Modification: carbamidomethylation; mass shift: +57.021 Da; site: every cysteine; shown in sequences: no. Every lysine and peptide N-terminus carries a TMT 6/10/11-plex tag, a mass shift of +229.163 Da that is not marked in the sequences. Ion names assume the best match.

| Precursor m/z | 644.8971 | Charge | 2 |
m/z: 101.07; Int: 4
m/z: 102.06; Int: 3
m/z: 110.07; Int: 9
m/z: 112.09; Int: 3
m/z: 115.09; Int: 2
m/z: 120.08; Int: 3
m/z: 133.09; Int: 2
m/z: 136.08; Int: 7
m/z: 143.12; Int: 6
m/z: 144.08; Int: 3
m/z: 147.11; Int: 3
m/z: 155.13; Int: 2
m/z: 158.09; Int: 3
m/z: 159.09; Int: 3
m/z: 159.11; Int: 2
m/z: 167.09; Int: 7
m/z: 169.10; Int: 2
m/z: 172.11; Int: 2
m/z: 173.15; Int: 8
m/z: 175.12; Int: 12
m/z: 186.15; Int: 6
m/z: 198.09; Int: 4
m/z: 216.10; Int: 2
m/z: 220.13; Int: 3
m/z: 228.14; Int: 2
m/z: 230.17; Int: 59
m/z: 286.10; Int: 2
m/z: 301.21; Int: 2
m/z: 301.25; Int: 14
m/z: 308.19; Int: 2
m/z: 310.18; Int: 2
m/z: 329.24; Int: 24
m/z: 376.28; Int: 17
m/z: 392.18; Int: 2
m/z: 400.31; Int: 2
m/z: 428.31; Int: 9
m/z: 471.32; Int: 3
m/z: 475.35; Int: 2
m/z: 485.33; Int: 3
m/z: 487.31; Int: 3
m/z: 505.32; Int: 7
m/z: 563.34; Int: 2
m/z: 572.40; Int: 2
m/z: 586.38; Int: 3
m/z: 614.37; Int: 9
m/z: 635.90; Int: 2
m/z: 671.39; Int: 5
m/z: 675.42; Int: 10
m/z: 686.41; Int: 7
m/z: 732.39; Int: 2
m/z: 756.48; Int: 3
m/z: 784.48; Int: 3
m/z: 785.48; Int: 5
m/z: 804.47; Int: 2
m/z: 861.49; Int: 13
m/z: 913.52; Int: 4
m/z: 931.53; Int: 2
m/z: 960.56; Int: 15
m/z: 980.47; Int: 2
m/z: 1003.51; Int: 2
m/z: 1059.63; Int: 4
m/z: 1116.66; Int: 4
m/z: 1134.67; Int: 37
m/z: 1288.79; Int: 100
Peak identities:
  1288.79 precursor
  230.17 intact tag
  329.24 b1
  376.28 y1
  960.56 y7
  301.25 a1
  861.49 y6
  675.42 y4
  614.37 b4
  428.31 b2
  505.32 y2
  671.39 b5
  913.52 b7
  487.31 y2-18
  756.48 a6
  586.38 a4
  485.33 b3
  784.48 b6
  102.06 Imm-E
  635.90 precursor-18^2+
  400.31 a2
  804.47 y5
Candidate sequences:
1) VVGEGIEK, very high
Error: -0.6 ppm
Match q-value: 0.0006

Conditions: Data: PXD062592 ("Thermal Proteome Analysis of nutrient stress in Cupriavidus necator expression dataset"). The sample derives from Cupriavidus necator H16. Sample conditions: strain: H16; material: cells. Proteolytic enzyme: trypsin. MS instrument: Q Exactive. These are deconvoluted peaks, so an ion of higher charge, the precursor included, can appear at its 1+ m/z.